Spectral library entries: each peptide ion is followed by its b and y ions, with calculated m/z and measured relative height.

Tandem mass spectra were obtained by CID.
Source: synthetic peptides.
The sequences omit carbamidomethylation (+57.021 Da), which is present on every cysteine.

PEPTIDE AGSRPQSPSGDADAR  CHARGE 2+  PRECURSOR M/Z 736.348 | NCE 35
246.1561 55 y2
372.1990 7 b4
432.2201 18 y4
550.7520 2 y11 2+
597.3104 2 b6
604.2686 1 y6
613.7734 2 b13 2+
672.3185 3 y13 2+
684.3423 3 b7
788.3533 6 y8
868.4272 2 b9
875.3854 3 y9
925.4486 1 b10
1040.4756 48 b11
1100.4967 14 y11
1111.5127 2 b12
1226.5397 100 b13
1297.5768 5 b14

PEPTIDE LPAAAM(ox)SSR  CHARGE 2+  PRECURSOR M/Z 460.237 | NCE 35
211.1441 6 b2
282.1812 4 b3
284.1314 1 y5 2+
349.1830 3 y3
353.2183 4 b4
355.1685 3 y7 2+
403.6949 100 y8 2+
424.2554 4 b5
496.2184 5 y4
567.2555 13 y5
571.2908 2 b6
638.2927 11 y6
709.3298 24 y7
806.3825 4 y8

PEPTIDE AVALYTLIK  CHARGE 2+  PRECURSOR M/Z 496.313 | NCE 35
147.1128 1 y1
171.1128 15 b2
242.1499 12 b3
260.1969 3 y2
355.2340 11 b4
373.2809 2 y3
411.2602 8 y7 2+
460.7944 2 y8 2+
474.3286 9 y4
518.2973 4 b5
619.3450 2 b6
637.3920 35 y5
732.4291 3 b7
750.4760 19 y6
821.5131 100 y7
845.5131 8 b8

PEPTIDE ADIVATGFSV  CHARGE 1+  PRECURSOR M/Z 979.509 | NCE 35
399.2238 2 b4
470.2609 3 b5
510.2558 20 y5
571.3086 12 b6
581.2930 25 y6
628.3301 12 b7
680.3614 6 y7
775.3985 100 b8
793.4454 1 y8
862.4305 59 b9